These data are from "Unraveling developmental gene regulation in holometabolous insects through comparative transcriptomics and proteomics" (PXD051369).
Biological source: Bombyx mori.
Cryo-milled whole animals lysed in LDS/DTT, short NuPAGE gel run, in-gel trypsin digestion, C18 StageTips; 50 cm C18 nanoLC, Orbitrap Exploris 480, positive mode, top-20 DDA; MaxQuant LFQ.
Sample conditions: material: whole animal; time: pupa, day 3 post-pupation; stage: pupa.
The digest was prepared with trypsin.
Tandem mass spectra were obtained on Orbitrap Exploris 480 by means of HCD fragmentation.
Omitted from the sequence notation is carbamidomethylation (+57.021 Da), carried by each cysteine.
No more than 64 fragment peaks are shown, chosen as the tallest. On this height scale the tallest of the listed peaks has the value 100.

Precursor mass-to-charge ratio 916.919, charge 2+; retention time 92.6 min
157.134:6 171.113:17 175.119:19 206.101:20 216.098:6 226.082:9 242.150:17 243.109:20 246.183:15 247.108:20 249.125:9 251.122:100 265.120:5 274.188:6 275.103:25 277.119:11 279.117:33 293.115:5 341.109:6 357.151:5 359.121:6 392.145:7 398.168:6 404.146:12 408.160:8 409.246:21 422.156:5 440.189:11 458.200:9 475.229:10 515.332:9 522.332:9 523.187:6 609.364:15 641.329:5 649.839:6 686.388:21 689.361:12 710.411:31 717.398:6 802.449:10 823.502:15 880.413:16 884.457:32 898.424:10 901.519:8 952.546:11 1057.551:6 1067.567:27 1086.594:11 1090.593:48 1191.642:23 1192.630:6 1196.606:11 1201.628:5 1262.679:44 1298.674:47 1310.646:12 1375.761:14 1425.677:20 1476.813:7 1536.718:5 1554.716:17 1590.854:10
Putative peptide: MFEDNEDEITSLYVK
How sure: very high
Close rivals: none close
Molecular formula: C80H121N17O30S
Backbone bonds with an ion: 12 of 14
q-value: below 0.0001
Measured neutral mass: 1831.823 Da
Order not shown by the fragments: M1-F2, V14-K15
Matched peaks:
mz,ion
246.183,y2
251.122,a2
279.117,b2
341.109,EDN-H2O internal
359.121,EDN internal
392.145,FED internal
408.160,b3
409.246,y3
522.332,y4
523.187,b4
609.364,y5
710.411,y6
823.502,y7
952.546,y8
1067.567,y9
1196.606,y10
1310.646,y11
1425.677,y12
1536.718,y13-H2O
1554.716,y13